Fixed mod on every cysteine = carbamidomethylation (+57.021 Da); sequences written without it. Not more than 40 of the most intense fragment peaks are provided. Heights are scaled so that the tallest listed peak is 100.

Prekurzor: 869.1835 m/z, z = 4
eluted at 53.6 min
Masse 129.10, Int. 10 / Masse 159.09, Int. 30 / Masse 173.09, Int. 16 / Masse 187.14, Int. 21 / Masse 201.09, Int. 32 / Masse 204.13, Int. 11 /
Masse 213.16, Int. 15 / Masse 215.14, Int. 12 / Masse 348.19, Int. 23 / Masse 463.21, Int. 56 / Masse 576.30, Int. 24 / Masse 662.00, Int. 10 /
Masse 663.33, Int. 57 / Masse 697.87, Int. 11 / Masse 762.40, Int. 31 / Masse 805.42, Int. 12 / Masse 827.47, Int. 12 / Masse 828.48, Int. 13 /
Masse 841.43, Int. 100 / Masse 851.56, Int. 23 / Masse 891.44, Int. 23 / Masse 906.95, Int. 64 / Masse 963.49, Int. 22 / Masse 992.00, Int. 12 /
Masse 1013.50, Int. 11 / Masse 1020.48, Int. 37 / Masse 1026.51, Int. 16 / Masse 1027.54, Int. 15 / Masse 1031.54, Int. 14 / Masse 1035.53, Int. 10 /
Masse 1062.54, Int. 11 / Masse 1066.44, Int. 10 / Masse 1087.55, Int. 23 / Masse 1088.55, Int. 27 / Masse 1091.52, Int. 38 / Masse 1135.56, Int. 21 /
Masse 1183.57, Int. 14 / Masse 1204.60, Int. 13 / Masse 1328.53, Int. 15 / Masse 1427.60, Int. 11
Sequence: TIGTKPVAHVDQFTADMLGSAELAEEVSLNGSGK via the M+1 peak, 0.90
Calculated monoisotopic mass: 3471.7192 Da; Observed mass: 3472.705 Da (M+1 peak); Stretches of unproven order: T1-I2, G3-F13, T14-D16, A21-E22, L23-N30, G31-S32, G33-K34
Matched peaks:
  129.10 y1-H2O
  187.14 a2
  204.13 y2
  215.14 b2
  348.19 y4
  697.87 b13²⁺
  841.43 b16²⁺
  906.95 b17²⁺
  963.49 b18²⁺
  992.00 b19²⁺
  1026.51 b20-H2O²⁺
  1035.53 b20²⁺
  1135.56 b22²⁺

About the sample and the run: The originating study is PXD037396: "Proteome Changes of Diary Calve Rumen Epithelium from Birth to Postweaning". Organism(s): Bos taurus. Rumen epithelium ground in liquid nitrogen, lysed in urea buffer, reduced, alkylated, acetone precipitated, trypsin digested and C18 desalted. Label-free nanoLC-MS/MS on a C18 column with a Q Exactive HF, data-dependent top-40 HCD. Recorded for this sample: strain: Holstein; material: rumen epithelium. Protein digestion was performed with trypsin. How were the spectra acquired? On Q Exactive HF, using HCD.